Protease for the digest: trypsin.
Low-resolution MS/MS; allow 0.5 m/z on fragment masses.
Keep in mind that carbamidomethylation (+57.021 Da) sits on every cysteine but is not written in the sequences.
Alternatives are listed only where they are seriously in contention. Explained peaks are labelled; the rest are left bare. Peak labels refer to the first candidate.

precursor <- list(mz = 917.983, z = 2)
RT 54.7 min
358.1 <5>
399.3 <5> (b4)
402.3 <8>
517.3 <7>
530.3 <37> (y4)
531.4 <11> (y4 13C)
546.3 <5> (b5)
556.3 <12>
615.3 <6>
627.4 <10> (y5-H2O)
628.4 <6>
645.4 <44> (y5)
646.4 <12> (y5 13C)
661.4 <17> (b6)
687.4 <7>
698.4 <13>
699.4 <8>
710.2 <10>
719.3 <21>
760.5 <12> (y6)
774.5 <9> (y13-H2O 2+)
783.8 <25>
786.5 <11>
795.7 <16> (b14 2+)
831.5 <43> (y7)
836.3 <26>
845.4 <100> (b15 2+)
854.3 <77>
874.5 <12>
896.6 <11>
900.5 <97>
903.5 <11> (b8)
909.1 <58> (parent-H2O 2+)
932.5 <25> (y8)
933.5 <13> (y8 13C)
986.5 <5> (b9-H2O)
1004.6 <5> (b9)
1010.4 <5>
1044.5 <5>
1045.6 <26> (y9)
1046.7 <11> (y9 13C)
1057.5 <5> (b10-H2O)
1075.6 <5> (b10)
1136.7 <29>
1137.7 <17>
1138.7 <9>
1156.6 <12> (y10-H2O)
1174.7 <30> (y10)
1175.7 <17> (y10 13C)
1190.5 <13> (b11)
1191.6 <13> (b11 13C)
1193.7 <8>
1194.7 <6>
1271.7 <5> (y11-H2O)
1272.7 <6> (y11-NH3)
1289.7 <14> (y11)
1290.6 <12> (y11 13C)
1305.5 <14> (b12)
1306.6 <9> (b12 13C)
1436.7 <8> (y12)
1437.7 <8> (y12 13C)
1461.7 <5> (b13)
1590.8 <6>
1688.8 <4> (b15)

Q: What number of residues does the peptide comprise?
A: Its length is 16 residues.

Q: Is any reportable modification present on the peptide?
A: No.

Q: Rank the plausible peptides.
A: LGVEFDEITADDRKVK, 0.99

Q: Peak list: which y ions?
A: y4, y5, y6, y7, y8, y9, y10, y11 and y12.

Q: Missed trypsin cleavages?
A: Number missed: 2, directly after R13 and K14.

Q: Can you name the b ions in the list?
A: b4, b5, b6, b8, b9, b10, b11, b12, b13, b14 and b15.